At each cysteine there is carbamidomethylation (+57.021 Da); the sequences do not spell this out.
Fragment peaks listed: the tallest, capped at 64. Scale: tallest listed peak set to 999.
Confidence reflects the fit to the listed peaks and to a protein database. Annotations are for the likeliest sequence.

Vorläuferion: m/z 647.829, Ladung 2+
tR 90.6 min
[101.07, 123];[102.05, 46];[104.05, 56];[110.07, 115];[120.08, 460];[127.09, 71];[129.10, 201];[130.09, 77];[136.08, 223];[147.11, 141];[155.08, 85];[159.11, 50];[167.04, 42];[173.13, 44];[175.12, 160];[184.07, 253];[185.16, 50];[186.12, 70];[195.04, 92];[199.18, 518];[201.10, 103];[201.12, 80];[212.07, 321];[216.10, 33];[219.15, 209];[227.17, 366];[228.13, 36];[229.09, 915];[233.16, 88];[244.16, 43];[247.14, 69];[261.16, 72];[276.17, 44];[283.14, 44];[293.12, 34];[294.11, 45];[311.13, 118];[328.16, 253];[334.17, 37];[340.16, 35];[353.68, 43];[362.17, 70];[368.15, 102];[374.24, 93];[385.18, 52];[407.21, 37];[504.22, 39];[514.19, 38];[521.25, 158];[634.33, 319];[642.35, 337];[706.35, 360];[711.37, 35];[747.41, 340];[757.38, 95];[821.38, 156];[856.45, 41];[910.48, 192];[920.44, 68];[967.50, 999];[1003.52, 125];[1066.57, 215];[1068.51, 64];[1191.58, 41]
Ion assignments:
175.12 y1 +R
276.17 y2 +T
407.21 y3 +M
521.25 y4 +N
634.33 y5 +L
747.41 y6 +I
910.48 y7 +Y
967.50 y8 +G
1066.57 y9 +V
229.09 b2 +NN
328.16 b3 +V
385.18 b4 +G
504.22 y4-NH3
212.07 b2-NH3
311.13 b3-NH3
368.15 b4-NH3
757.38 b7-NH3
201.10 a2
199.18 int. IL-CO
227.17 int. IL
228.13 int. LN
334.17 int. GYI
104.05 M immonium
136.08 Y immonium
Best candidate: NNVGYILNMTR 99%
Mods: none
Monoisotopic mass: 1293.6500 Da
Protein's organism: Sparus aurata

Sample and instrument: Biological source: Sparus aurata. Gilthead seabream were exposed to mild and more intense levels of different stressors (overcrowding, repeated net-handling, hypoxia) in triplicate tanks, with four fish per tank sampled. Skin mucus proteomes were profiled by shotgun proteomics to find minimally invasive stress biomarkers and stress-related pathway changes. Sample conditions: material: skin mucus; treatment: hypoxia. The proteins underwent trypsin digestion. These spectra were measured on Q Exactive.